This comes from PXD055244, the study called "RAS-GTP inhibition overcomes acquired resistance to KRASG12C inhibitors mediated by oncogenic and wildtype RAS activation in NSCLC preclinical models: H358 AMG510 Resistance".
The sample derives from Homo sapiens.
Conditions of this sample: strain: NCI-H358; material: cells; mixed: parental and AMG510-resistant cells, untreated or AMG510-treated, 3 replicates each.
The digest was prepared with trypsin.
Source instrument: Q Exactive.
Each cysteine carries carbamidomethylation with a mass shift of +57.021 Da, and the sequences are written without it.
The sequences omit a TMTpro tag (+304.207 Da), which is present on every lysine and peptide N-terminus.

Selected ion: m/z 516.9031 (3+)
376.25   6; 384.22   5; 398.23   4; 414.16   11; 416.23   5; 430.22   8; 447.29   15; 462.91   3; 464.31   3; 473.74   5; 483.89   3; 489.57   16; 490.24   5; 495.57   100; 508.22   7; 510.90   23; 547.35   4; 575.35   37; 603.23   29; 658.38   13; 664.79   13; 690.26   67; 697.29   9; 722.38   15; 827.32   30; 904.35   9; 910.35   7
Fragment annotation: [(603.23, "y4"), (690.26, "y5"), (827.32, "y6"), (414.16, "y6++"), (376.25, "b1"), (447.29, "b2"), (575.35, "b3"), (722.38, "b4"), (430.22, "b5++"), (473.74, "b6++"), (910.35, "y7-CH4SO"), (658.38, "b4-CH4SO"), (547.35, "a3"), (495.57, "precursor-CH4SO+++"), (510.90, "precursor-H2O+++")]
Proposed peptides:
#1 AAQM(ox)HSGY(ph)QR: 99%
Calculated monoisotopic mass: 1547.6877 Da; Mass error: -0.1 ppm; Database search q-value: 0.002; Protein: RNA-binding protein 14 (RBM14, Q96PK6); Protein's organism: Homo sapiens; Precursor neutral mass: 1547.687 Da; Order not shown by the fragments: G7-R10